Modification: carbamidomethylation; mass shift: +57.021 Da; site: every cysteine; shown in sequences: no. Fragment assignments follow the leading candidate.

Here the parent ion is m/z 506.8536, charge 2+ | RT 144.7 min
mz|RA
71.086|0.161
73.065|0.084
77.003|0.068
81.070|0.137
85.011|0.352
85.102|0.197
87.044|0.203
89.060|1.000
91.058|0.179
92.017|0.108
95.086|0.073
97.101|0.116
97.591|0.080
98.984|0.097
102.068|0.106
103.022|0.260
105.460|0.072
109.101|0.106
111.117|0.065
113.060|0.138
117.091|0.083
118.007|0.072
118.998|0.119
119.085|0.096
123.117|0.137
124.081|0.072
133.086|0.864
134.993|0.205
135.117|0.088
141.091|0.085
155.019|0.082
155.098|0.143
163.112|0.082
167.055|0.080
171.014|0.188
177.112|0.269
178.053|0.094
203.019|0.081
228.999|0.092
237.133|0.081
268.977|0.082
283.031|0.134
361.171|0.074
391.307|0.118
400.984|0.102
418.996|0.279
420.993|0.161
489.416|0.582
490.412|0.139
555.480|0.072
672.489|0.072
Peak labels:
672.489,y5
Suggested sequence: IQVKKKLR
Match probability: 0.60
Also possible: none

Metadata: Species in the dataset: Homo sapiens and Mus musculus. The sample was digested using trypsin. The mass spectrometer used for acquisition was Q Exactive.